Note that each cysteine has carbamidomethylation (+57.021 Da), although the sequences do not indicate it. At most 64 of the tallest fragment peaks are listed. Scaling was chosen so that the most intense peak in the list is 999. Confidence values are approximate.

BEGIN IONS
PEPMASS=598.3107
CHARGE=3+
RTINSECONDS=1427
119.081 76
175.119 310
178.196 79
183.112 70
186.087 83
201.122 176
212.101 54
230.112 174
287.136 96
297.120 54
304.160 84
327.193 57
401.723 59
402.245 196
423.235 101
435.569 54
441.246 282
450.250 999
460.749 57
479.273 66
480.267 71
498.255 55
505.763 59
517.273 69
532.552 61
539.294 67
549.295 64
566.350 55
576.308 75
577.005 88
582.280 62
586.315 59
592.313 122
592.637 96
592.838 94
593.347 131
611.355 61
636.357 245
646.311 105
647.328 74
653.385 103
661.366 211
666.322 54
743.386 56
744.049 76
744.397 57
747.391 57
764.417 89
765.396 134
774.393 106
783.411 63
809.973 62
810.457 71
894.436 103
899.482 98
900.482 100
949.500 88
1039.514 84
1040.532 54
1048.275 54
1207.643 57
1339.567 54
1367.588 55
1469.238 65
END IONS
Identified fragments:
175.119,y1 +R
402.245,y3 +IN
517.273,y4 +D
646.311,y5 +E
401.723,y6++ +K[Dimethyl]
899.482,y7 +P
450.250,y7++
592.838,y9++ +K[Dimethyl]E
661.366,y10++ +H
765.396,b6
894.436,b7 +E
441.246,y7-H2O++
505.763,y8-H2O++
774.393,y12-NH3++
747.391,b6-H2O
201.122,a2
592.313,parent-H2O+++
592.637,parent-NH3+++
423.235,int. HK[Dimethyl]E
498.255,int. PK[Dimethyl]ED
900.482,y7 isotope
Proposed peptide: EVQDHK[Dimethyl]EPK[Dimethyl]EDINR [0.90]
Formula: C76H125N23O27
Monoisotopic mass: 1791.9115 Da
Mass error: -0.7 ppm
Matched intensity: 52%
Bond coverage: 9 of 13
Neutral mass: 1791.910 Da
Residues the ladder does not order: E1-D4, I12-N13

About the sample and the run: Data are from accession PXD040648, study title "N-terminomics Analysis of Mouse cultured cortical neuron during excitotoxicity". The origin of the sample is Mus musculus. The sample: strain: C57BL/6; material: primary cortical neurons (embryonic, 7 days in vitro); medium: neurobasal medium with B27; extract: N-terminal peptide enrichment (TAILS); fraction: fraction 2. The digest was prepared with trypsin. Tandem mass spectra were obtained on LTQ Orbitrap by means of HCD fragmentation.